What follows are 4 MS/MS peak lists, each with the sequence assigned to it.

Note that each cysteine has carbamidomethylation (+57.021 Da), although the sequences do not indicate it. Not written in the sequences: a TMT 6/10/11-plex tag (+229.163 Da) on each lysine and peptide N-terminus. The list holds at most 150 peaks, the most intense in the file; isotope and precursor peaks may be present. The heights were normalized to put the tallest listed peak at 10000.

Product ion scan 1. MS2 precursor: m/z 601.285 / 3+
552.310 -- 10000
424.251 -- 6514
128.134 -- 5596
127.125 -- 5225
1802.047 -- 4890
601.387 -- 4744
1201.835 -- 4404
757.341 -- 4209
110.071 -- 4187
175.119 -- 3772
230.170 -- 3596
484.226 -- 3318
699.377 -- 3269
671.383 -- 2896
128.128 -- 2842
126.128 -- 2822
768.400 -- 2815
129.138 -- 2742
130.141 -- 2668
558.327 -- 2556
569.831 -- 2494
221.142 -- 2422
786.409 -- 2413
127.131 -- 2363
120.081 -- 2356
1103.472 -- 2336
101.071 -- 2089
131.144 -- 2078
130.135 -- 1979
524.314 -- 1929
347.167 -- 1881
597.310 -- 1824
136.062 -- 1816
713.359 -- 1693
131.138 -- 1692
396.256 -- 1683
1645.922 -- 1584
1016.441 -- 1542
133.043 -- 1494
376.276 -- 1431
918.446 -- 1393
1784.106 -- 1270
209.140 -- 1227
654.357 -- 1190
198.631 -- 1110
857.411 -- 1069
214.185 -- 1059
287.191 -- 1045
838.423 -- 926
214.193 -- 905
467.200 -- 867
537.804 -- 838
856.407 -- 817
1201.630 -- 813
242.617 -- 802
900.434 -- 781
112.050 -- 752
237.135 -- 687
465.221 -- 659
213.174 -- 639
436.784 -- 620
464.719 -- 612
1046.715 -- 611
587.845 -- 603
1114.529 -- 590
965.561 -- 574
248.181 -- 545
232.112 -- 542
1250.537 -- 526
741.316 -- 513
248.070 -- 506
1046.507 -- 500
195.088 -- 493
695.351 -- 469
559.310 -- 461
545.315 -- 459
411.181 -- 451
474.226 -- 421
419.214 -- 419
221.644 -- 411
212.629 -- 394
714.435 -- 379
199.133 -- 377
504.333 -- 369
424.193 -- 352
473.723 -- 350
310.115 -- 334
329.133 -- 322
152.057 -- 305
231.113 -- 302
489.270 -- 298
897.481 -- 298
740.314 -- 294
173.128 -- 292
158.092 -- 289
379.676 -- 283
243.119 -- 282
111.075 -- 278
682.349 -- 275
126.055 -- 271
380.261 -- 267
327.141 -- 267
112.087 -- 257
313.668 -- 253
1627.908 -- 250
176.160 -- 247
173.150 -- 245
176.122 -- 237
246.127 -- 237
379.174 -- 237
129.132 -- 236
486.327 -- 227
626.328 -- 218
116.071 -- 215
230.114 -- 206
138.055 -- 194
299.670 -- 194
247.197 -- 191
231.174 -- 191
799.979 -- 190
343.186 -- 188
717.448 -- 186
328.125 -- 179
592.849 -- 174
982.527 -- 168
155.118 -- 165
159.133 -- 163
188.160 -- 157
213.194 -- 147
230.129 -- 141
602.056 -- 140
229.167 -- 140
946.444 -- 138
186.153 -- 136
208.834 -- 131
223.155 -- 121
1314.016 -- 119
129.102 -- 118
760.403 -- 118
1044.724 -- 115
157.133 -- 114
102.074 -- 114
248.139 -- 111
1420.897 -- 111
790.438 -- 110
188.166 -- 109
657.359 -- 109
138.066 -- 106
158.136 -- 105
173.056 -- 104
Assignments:
  175.12 y1
  347.17 y3
  484.23 y4
  242.62 y4^2+
  597.31 y5
  757.34 y6
  379.17 y6^2+
  856.41 y7
  1016.44 y8
  1103.47 y9
  1250.54 y10
  287.19 b1
  424.25 b2
  212.63 b2^2+
  552.31 b3
  699.38 b4
  786.41 b5
  946.44 b6
  473.72 b6^2+
  158.09 y1-NH3
  467.20 y4-NH3
  740.31 y6-NH3
  682.35 b4-NH3
  768.40 b5-H2O
  464.72 b6-H2O^2+
  396.26 a2
  524.31 a3
  671.38 a4
  918.45 a6
  173.06 internal GD
  195.09 internal HG
  248.07 internal SC
  310.12 internal HGD
  411.18 internal CLH
  101.07 Imm-Q
  110.07 Imm-H
  112.09 Imm-R-NH3
  120.08 Imm-F
  133.04 Imm-C(cam)
  230.17 intact tag
  126.13 reporter
  127.13 reporter
  127.13 reporter
  128.13 reporter
  128.13 reporter
  129.13 reporter
  129.14 reporter
  130.14 reporter
  130.14 reporter
  131.14 reporter
  131.14 reporter
  102.07 Imm-Q iso1
  111.08 Imm-H iso1
  176.12 y1 iso1
  231.17 intact tag iso1
  243.12 y4^2+ iso1
  465.22 b6-H2O^2+ iso1
  474.23 b6^2+ iso1
Proposed sequence: GHQFSCVCLHGDR
Confidence: 0.99

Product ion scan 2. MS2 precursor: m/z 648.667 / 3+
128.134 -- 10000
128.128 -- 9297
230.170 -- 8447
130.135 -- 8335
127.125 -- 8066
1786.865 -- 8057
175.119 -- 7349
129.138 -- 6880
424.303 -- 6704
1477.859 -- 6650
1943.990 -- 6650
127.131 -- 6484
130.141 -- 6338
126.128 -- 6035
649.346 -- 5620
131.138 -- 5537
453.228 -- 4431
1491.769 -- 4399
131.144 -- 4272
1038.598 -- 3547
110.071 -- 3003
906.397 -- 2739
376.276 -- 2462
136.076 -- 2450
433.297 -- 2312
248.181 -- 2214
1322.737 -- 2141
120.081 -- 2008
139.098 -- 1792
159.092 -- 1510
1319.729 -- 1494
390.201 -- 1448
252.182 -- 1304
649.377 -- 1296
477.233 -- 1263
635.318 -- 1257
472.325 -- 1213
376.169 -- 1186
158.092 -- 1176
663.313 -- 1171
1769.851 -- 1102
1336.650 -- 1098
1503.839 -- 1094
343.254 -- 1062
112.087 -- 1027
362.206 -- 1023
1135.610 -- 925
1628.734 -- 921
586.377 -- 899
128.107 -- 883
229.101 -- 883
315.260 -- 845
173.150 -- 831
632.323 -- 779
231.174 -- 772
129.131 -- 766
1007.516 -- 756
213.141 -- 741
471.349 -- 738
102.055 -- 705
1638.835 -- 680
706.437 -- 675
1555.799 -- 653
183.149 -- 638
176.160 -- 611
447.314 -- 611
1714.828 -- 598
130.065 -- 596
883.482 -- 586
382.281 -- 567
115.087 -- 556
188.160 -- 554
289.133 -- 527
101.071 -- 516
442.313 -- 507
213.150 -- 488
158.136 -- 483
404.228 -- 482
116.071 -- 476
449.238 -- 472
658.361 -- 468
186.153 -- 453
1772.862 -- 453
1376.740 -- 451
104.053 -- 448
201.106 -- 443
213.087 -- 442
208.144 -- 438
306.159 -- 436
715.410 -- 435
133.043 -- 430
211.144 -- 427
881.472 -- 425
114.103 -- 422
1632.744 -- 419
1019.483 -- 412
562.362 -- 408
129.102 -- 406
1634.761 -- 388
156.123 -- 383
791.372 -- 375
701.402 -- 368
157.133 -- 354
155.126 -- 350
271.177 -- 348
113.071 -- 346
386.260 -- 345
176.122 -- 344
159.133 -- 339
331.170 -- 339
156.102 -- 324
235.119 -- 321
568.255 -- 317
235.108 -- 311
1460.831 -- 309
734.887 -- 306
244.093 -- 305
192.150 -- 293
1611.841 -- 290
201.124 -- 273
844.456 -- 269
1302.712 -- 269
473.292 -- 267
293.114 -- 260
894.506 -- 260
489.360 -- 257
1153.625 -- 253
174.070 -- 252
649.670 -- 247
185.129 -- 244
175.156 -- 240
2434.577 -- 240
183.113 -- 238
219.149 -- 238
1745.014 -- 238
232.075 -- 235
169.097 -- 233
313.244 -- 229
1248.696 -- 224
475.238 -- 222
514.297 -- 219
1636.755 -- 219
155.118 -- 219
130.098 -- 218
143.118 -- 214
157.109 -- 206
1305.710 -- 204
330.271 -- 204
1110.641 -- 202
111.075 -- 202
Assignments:
  175.12 y1
  306.16 y2
  453.23 y3
  568.26 y4
  1038.60 y6
  1153.63 y7
  390.20 b1
  477.23 b2
  663.31 b3
  791.37 b4
  906.40 b5
  1019.48 b6
  1376.74 b7
  1491.77 b8
  1638.84 b9
  157.11 y1-H2O
  158.09 y1-NH3
  289.13 y2-NH3
  1135.61 y7-H2O
  362.21 a1
  449.24 a2
  635.32 a3
  1943.99 precursor
  586.38 internal DLK
  701.40 internal DLKD
  101.07 Imm-Q
  104.05 Imm-M
  112.09 Imm-R-NH3
  120.08 Imm-F
  133.04 Imm-C(cam)
  159.09 Imm-W
  230.17 intact tag
  126.13 reporter
  127.13 reporter
  127.13 reporter
  128.13 reporter
  128.13 reporter
  129.13 reporter
  129.14 reporter
  130.14 reporter
  130.14 reporter
  131.14 reporter
  131.14 reporter
  176.12 y1 iso1
  231.17 intact tag iso1
Proposed sequence: CSWQDLKDFMR
Confidence: 0.99

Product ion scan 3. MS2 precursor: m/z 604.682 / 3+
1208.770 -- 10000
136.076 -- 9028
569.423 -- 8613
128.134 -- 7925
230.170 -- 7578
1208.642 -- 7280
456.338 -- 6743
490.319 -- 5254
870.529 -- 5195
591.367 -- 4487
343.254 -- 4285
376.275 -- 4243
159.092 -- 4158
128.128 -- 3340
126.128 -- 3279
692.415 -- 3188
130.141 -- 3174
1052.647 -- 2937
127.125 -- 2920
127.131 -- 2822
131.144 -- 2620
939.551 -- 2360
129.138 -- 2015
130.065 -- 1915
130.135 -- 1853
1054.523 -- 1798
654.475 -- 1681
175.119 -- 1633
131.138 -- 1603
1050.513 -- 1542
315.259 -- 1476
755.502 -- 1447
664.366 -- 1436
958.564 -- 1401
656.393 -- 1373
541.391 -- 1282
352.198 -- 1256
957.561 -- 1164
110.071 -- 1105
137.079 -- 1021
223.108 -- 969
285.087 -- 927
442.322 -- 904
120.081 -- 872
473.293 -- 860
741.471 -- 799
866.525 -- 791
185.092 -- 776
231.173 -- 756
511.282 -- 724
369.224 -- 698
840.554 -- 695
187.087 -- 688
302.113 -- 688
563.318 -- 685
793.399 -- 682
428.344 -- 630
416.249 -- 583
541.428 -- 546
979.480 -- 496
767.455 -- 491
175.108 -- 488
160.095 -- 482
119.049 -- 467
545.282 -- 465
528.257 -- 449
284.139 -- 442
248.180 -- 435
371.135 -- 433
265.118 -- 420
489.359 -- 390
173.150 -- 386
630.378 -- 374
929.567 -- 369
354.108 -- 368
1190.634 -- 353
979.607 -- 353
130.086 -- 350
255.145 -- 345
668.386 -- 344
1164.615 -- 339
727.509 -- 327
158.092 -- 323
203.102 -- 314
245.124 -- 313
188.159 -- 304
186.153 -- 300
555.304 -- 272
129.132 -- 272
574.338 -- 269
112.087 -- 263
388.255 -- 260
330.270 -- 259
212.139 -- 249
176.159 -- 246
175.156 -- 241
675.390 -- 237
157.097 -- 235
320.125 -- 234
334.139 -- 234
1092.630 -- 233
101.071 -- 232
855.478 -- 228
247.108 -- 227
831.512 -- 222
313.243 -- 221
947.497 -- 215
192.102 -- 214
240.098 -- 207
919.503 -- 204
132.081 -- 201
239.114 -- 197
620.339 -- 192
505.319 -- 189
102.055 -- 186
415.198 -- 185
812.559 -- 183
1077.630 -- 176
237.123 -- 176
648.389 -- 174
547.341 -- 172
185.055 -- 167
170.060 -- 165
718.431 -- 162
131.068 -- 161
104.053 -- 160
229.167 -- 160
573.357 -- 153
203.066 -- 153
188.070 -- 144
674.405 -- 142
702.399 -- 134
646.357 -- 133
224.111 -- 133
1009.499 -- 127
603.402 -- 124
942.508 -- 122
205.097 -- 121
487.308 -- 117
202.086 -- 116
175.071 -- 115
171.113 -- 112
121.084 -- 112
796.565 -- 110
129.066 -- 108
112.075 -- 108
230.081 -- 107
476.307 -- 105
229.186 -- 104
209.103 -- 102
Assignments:
  376.28 y1
  490.32 y2
  591.37 y3
  692.42 y4
  855.48 y5
  942.51 y6
  343.25 b1
  456.34 b2
  569.42 b3
  755.50 b4
  870.53 b5
  957.56 b6
  473.29 y2-NH3
  573.36 y3-H2O
  574.34 y3-NH3
  674.41 y4-H2O
  675.39 y4-NH3
  939.55 b6-H2O
  315.26 a1
  428.34 a2
  541.43 a3
  727.51 a4
  929.57 a6
  175.07 internal DS-CO
  175.11 internal TT-CO
  185.06 internal DS-H2O
  185.09 internal TT-H2O
  203.07 internal DS
  203.10 internal TT
  237.12 internal YT-CO
  247.11 internal YT-H2O
  265.12 internal YT
  302.11 internal WD
  415.20 internal IWD
  136.08 Imm-Y
  159.09 Imm-W
  230.17 intact tag
  126.13 reporter
  127.13 reporter
  127.13 reporter
  128.13 reporter
  128.13 reporter
  129.13 reporter
  129.14 reporter
  130.14 reporter
  130.14 reporter
  131.14 reporter
  131.14 reporter
  137.08 Imm-Y iso1
  160.10 Imm-W iso1
  231.17 intact tag iso1
  958.56 b6 iso1
Proposed sequence: LIIWDSYTTNK
Confidence: 0.99

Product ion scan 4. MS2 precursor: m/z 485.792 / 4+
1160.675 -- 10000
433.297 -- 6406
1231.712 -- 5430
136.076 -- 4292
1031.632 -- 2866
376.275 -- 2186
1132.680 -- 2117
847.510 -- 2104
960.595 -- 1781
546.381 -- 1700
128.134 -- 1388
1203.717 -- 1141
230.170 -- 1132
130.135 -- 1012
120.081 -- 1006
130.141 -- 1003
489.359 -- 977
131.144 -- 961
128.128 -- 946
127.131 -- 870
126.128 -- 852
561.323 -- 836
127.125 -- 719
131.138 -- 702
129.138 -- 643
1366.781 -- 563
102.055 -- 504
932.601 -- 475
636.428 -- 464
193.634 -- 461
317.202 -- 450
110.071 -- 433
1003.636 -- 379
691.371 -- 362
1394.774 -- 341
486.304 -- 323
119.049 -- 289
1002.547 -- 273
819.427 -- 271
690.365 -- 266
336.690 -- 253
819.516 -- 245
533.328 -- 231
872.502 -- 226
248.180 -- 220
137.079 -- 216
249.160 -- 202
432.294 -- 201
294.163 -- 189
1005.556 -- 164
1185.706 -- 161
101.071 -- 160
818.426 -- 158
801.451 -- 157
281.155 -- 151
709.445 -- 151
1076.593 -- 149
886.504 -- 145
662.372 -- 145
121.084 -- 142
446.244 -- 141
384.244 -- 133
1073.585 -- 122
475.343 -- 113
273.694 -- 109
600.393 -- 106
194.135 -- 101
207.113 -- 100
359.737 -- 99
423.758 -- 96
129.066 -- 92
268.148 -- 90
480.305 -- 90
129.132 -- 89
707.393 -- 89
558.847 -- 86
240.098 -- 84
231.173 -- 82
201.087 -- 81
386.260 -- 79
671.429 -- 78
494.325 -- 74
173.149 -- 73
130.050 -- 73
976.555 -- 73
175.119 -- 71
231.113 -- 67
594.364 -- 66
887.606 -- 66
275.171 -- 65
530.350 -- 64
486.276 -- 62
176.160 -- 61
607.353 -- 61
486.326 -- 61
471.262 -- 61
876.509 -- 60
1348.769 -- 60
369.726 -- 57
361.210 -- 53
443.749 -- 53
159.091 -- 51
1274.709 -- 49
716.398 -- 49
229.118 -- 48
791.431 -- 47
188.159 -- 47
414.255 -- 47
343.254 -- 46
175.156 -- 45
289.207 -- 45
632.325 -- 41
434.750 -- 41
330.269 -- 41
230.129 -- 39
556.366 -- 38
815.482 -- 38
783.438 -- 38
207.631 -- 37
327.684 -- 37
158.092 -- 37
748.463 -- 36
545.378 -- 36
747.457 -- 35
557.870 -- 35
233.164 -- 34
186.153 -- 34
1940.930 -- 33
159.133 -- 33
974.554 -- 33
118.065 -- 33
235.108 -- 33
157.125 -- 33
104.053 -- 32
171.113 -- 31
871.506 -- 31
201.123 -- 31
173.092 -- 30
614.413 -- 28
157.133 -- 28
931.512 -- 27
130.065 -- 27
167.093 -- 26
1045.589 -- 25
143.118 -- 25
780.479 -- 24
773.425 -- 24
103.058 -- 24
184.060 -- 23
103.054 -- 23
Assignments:
  376.28 y1
  433.30 y2
  546.38 y3
  273.69 y3^2+
  709.45 y4
  780.48 y5
  361.21 b1
  359.74 b2^2+
  847.51 b3
  960.60 b4
  1031.63 b5
  1160.68 b6
  1231.71 b7
  1394.77 b8
  607.35 b7-H2O^2+
  819.52 a3
  932.60 a4
  1003.64 a5
  1132.68 a6
  1203.72 a7
  1366.78 a8
  143.12 internal LG-CO
  171.11 internal LG
  173.09 internal AE-CO
  201.09 internal AE
  207.11 internal AY-CO
  235.11 internal AY
  600.39 internal KEI
  671.43 internal KEIA
  102.06 Imm-E
  104.05 Imm-M
  136.08 Imm-Y
  230.17 intact tag
  126.13 reporter
  127.13 reporter
  127.13 reporter
  128.13 reporter
  128.13 reporter
  129.13 reporter
  129.14 reporter
  130.14 reporter
  130.14 reporter
  131.14 reporter
  131.14 reporter
  103.06 Imm-E iso1
  137.08 Imm-Y iso1
  231.17 intact tag iso1
Proposed sequence: MKEIAEAYLGK
Confidence: 0.99

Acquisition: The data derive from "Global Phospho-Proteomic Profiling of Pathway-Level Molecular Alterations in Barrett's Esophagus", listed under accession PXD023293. This one is from Homo sapiens. Protease for the digest: trypsin. MS/MS acquired on Q Exactive HF-X. These are deconvoluted peaks, so an ion of higher charge, the precursor included, can appear at its 1+ m/z.